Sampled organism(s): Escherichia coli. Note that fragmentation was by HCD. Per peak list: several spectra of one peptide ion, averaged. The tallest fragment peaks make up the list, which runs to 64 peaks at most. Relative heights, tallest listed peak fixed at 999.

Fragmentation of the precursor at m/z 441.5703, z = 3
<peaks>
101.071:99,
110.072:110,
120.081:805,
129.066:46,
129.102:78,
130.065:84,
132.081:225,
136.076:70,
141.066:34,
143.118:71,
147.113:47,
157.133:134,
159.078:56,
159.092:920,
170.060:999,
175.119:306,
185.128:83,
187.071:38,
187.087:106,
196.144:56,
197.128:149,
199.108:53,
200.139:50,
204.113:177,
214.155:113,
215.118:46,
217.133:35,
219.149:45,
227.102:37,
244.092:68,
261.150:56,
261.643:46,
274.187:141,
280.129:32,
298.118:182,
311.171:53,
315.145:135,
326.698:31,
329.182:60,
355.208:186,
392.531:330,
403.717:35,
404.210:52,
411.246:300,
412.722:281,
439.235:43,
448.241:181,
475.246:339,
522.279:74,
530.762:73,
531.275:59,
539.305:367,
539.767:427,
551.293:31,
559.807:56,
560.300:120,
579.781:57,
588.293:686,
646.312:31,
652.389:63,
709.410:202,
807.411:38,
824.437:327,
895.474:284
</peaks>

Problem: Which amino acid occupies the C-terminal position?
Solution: Arginine, R.

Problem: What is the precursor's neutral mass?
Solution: Applying (m/z − 1.00728) × 3 yields 1321.689 Da.

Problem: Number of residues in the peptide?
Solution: 11 residues long.

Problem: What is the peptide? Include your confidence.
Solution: WQIAN[+0.9840]GIQHVR [99%]

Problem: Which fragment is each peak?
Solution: y(1) (175.119), y(2) (274.187), y(3) (411.246), y(4) (539.305), y(5) (652.389), y(5)(2+) (326.698), y(6) (709.410), y(6)(2+) (355.208), y(7) (824.437), y(7)(2+) (412.722), y(8) (895.474), y(8)(2+) (448.241), b(2) (315.145), y(4)-17 (522.279), y(4)-17(2+) (261.643), y(7)-17 (807.411), y(7)-17(2+) (404.210), y(10)-17(2+) (560.300), b(2)-17 (298.118), int(IA-28) (157.133), int(AN[+0.9840]-28) (159.078), int(IA) (185.128), int(AN[+0.9840]) (187.071), int(AN[+0.9840]G) (244.092), immonium Q (101.071), immonium H (110.072), immonium W (159.092)

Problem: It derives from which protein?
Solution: Cytosine deaminase (codA, P25524), residues 111 to 121.

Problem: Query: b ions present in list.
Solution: b2.

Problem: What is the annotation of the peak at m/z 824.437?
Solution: At m/z 824.437 the ion is y(7), which denotes the last 7 residues (NGIQHVR), charge 1+.